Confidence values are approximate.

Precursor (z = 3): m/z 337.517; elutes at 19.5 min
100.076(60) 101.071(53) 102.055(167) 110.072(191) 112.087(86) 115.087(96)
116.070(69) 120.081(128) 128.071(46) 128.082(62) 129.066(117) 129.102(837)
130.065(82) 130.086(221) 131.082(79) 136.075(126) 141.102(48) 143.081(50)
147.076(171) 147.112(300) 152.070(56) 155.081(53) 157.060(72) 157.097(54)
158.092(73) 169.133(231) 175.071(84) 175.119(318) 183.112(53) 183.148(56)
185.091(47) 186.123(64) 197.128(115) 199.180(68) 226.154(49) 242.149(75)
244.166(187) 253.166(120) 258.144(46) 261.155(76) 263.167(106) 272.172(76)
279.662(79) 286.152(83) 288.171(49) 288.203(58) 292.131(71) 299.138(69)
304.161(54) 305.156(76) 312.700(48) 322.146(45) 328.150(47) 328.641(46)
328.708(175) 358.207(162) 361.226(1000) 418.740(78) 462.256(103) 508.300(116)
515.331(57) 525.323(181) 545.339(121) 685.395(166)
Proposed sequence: SSDPVPRPR
Posterior probability: 0.99
Elemental formula: C42H71N15O14
Intensity explained: 32%
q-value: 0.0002
Precursor neutral mass: 1009.529 Da
Residues the ladder does not order: P6-R7
Peaks accounted for:
y1+ 175.12
y2+ 272.17
y4+ 525.32
y4++ 263.17
y5++ 312.70
y6++ 361.23
y7++ 418.74
y8++ 462.26
b2+ 175.07
y1-NH3+ 158.09
y4-NH3+ 508.30
b2-H2O+ 157.06
a2+ 147.08
R-NH3 immonium 112.09

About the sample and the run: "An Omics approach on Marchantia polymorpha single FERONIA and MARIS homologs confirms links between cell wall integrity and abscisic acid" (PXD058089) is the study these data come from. Taxon: Marchantia polymorpha. The sample: run type: fraction series; material: thallus with rhizoids; pooled conditions: Tak-1, Tak-2, Mpfer-1, Mpmri-1; extract: strong cation exchange fractionation; fraction: SCX fraction 8. Proteins were digested with trypsin. Recorded with HCD fragmentation (instrument: Q Exactive Plus).